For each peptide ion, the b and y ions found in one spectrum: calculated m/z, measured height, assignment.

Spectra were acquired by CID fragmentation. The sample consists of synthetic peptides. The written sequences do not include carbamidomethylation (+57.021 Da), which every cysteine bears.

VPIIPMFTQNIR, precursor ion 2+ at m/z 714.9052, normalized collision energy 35
288.203 = 4 [y2]
310.213 = 68 [b3]
402.246 = 7 [y3]
423.297 = 153 [b4]
455.234 = 53 [y7^2]
503.761 = 85 [y8^2]
520.349 = 10 [b5]
530.305 = 14 [y4]
560.303 = 58 [y9^2]
631.352 = 27 [y5]
651.390 = 15 [b6]
665.371 = 113 [y11^2]
778.421 = 27 [y6]
798.458 = 14 [b7]
899.506 = 7 [b8]
909.461 = 22 [y7]
1006.514 = 999 [y8]
1027.564 = 4 [b9]
1119.598 = 70 [y9]
1141.607 = 3 [b10]
1232.682 = 29 [y10]
1254.692 = 7 [b11]
1329.735 = 2 [y11]

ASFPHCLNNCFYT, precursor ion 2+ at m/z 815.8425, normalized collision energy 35
283.129 = 96 [y2]
403.198 = 7 [b4]
407.189 = 2 [b7^2]
430.197 = 23 [y3]
464.211 = 3 [b8^2]
521.232 = 1 [b9^2]
540.257 = 23 [b5]
590.228 = 51 [y4]
601.247 = 52 [b10^2]
614.747 = 35 [y9^2]
663.274 = 247 [y10^2]
674.782 = 265 [b11^2]
700.287 = 47 [b6]
704.271 = 96 [y5]
736.808 = 136 [y11^2]
756.313 = 999 [b12^2]
780.324 = 82 [y12^2]
927.414 = 94 [b8]
931.398 = 35 [y7]
1041.457 = 93 [b9]
1091.428 = 34 [y8]
1201.488 = 143 [b10]
1228.487 = 10 [y9]
1325.540 = 53 [y10]
1348.556 = 286 [b11]
1472.609 = 4 [y11]
1511.620 = 3 [b12]

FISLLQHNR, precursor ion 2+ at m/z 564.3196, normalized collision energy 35
175.119 = 18 [y1]
261.160 = 142 [b2]
277.643 = 2 [y4^2]
289.162 = 145 [y2]
334.185 = 57 [y5^2]
348.192 = 105 [b3]
390.727 = 78 [y6^2]
420.242 = 1 [b7^2]
426.221 = 342 [y3]
434.243 = 999 [y7^2]
461.276 = 86 [b4]
477.264 = 3 [b8^2]
490.785 = 147 [y8^2]
554.279 = 501 [y4]
574.360 = 32 [b5]
667.363 = 490 [y5]
702.419 = 32 [b6]
780.448 = 159 [y6]
839.477 = 130 [b7]
867.480 = 853 [y7]
953.520 = 38 [b8]
980.564 = 9 [y8]

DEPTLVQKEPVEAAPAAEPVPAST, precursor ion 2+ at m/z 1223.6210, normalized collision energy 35
342.130 = 1 [b3]
375.187 = 138 [y4]
443.177 = 1 [b4]
474.256 = 4 [y5]
556.261 = 15 [b5]
571.309 = 233 [y6]
655.330 = 58 [b6]
683.348 = 3 [b12^2]
700.351 = 90 [y7]
718.867 = 1 [b13^2]
754.386 = 6 [b14^2]
771.388 = 34 [y8]
783.388 = 47 [b7]
802.912 = 13 [b15^2]
832.430 = 1 [y17^2]
838.430 = 12 [b16^2]
842.425 = 9 [y9]
873.949 = 11 [b17^2]
911.483 = 24 [b8]
938.470 = 25 [b18^2]
939.478 = 999 [y10]
986.997 = 6 [b19^2]
1002.536 = 7 [y20^2]
1010.515 = 283 [y11]
1040.526 = 244 [b9]
1081.552 = 83 [y12]
1085.057 = 6 [b21^2]
1137.579 = 8 [b10]
1210.595 = 6 [y13]
1236.647 = 104 [b11]
1309.663 = 5 [y14]
1365.690 = 114 [b12]
1406.716 = 198 [y15]
1436.727 = 240 [b13]
1507.764 = 879 [b14]
1535.759 = 63 [y16]
1604.817 = 20 [b15]
1663.854 = 52 [y17]
1675.854 = 71 [b16]
1746.891 = 176 [b17]
1791.912 = 52 [y18]
1875.933 = 281 [b18]
1890.981 = 19 [y19]
1972.986 = 2 [b19]

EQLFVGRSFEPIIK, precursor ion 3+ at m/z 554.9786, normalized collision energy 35
187.144 = 1 [y3^2]
235.670 = 2 [y4^2]
258.108 = 7 [b2]
260.197 = 2 [y2]
300.192 = 1 [y5^2]
371.193 = 3 [b3]
373.726 = 4 [y6^2]
415.730 = 1 [b7^2]
417.242 = 3 [y7^2]
470.334 = 19 [y4]
495.293 = 12 [y8^2]
523.803 = 999 [y9^2]
532.780 = 2 [b9^2]
573.338 = 364 [y10^2]
599.376 = 228 [y5]
617.329 = 2 [b5]
646.872 = 314 [y11^2]
702.370 = 2 [b12^2]
703.414 = 219 [y12^2]
746.445 = 12 [y6]
758.912 = 3 [b13^2]
767.443 = 2 [y13^2]
833.477 = 12 [y7]
1046.599 = 2 [y9]

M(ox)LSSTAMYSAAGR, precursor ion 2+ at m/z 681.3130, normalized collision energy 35
232.140 = 87 [y2]
261.127 = 467 [b2]
303.178 = 117 [y3]
348.159 = 274 [b3]
374.215 = 197 [y4]
378.179 = 23 [y7^2]
435.191 = 33 [b4]
461.247 = 646 [y5]
464.221 = 17 [y9^2]
536.238 = 123 [b5]
551.253 = 21 [y11^2]
607.276 = 325 [b6]
624.310 = 726 [y6]
738.316 = 163 [b7]
755.350 = 782 [y7]
826.388 = 584 [y8]
901.379 = 259 [b8]
927.435 = 303 [y9]
988.411 = 124 [b9]
1014.467 = 803 [y10]
1059.448 = 71 [b10]
1101.499 = 999 [y11]
1130.486 = 98 [b11]
1187.507 = 46 [b12]
1214.583 = 33 [y12]

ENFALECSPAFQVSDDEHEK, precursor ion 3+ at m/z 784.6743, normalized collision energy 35
244.093 = 13 [b2]
276.155 = 3 [y2]
329.146 = 5 [y5^2]
386.659 = 2 [y6^2]
391.161 = 26 [b3]
413.214 = 6 [y3]
430.175 = 12 [y7^2]
462.198 = 23 [b4]
479.709 = 11 [y8^2]
542.257 = 11 [y4]
543.739 = 12 [y9^2]
575.282 = 45 [b5]
617.273 = 18 [y10^2]
652.791 = 4 [y11^2]
657.284 = 23 [y5]
701.318 = 129 [y12^2]
704.325 = 60 [b6]
744.834 = 234 [y13^2]
772.311 = 9 [y6]
824.849 = 624 [y14^2]
859.343 = 60 [y7]
864.356 = 12 [b7]
889.370 = 999 [y15^2]
945.912 = 727 [y16^2]
951.388 = 8 [b8]
958.411 = 30 [y8]
981.431 = 377 [y17^2]
1038.934 = 5 [b18^2]
1048.440 = 3 [b9]
1054.965 = 191 [y18^2]
1086.470 = 14 [y9]
1103.455 = 11 [b19^2]
1119.478 = 4 [b10]
1233.538 = 8 [y10]
1266.546 = 2 [b11]
1304.575 = 1 [y11]
1394.604 = 3 [b12]
1401.628 = 12 [y12]
1488.660 = 2 [y13]
1493.673 = 1 [b13]
1648.691 = 1 [y14]

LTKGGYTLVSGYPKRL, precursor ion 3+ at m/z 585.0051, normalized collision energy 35
172.121 = 1 [b3^2]
200.631 = 2 [b4^2]
215.139 = 41 [b2]
229.142 = 4 [b5^2]
257.179 = 42 [y4^2]
288.203 = 18 [y2]
310.674 = 3 [b6^2]
338.711 = 22 [y5^2]
343.234 = 29 [b3]
361.198 = 11 [b7^2]
367.221 = 48 [y6^2]
400.255 = 43 [b4]
410.737 = 191 [y7^2]
416.298 = 21 [y3]
417.740 = 25 [b8^2]
457.277 = 15 [b5]
460.272 = 113 [y8^2]
467.274 = 23 [b9^2]
510.790 = 24 [b10^2]
516.814 = 27 [y9^2]
539.301 = 15 [b11^2]
567.338 = 121 [y10^2]
620.340 = 68 [b6]
648.869 = 84 [y11^2]
669.359 = 8 [b13^2]
676.414 = 78 [y5]
677.380 = 227 [y12^2]
705.891 = 964 [y13^2]
721.388 = 63 [b7]
733.406 = 206 [b14^2]
733.436 = 206 [y6]
769.938 = 999 [y14^2]
811.457 = 73 [b15^2]
820.462 = 583 [y15^2]
820.468 = 583 [y7]
834.472 = 166 [b8]
919.536 = 94 [y8]
933.540 = 43 [b9]
1020.572 = 12 [b10]
1032.620 = 12 [y9]
1077.594 = 22 [b11]
1133.668 = 5 [y10]
1240.657 = 11 [b12]
1337.710 = 1 [b13]
1353.753 = 1 [y12]
1410.774 = 2 [y13]
1465.805 = 1 [b14]

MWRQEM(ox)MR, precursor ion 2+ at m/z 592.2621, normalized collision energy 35
175.119 = 173 [y1]
318.127 = 128 [b2]
355.652 = 19 [y5^2]
366.168 = 26 [b5^2]
433.702 = 89 [y6^2]
439.686 = 57 [b6^2]
453.195 = 626 [y3]
474.228 = 300 [b3]
505.206 = 134 [b7^2]
526.742 = 76 [y7^2]
582.237 = 68 [y4]
602.287 = 66 [b4]
710.296 = 370 [y5]
731.329 = 999 [b5]
866.397 = 18 [y6]
878.365 = 56 [b6]
1009.405 = 306 [b7]
1052.476 = 8 [y7]

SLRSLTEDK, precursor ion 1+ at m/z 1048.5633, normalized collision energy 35
357.224 = 13 [b3]
391.182 = 1 [y3]
444.257 = 6 [b4]
492.230 = 5 [y4]
557.341 = 6 [b5]
605.314 = 3 [y5]
658.388 = 8 [b6]
692.346 = 17 [y6]
787.431 = 142 [b7]
848.447 = 9 [y7]
902.458 = 999 [b8]
961.531 = 2 [y8]